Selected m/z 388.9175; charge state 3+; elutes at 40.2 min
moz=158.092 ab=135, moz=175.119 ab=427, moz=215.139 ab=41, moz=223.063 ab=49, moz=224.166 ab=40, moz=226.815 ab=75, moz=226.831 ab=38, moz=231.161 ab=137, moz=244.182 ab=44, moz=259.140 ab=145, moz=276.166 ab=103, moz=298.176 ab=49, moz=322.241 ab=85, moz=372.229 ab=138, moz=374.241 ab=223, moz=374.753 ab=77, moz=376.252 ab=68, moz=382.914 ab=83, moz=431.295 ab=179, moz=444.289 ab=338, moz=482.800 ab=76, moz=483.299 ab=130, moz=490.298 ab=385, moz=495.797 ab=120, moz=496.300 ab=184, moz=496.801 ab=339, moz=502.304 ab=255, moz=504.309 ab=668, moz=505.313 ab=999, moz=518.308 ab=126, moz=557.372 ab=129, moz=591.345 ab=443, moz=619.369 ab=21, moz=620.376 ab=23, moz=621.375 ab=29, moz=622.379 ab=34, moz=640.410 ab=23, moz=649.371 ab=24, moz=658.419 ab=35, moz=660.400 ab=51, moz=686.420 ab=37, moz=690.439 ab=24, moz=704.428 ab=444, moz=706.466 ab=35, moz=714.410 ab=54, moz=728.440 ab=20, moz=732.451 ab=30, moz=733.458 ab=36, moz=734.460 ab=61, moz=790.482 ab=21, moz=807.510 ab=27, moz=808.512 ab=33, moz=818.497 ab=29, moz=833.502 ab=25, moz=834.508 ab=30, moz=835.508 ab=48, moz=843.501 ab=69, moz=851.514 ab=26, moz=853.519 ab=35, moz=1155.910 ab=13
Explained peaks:
ion	m/z
y1-NH3	158.092
y1	175.119
b1^2+	231.161
y2-NH3	259.140
y2	276.166
precursor-H2O^3+	382.914
y4	490.298
b2-NH3	557.372
y5	591.345
b3-NH3	658.419
y6-H2O	686.420
y6	704.428
Sequence: [TMTpro]-RLTTLTR - very strong, 98%
Elemental formula: C44[13C]7H94N14[15N]2O14 | Calculated mass: 1163.7311 Da | Error: -0.4 ppm | Backbone bonds with an ion: 5 of 6 | Observed mass: 1163.731 Da | Order taken from the database: T4-L5

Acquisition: The peptides result from digestion with trypsin. The instrument was Orbitrap Fusion Lumos.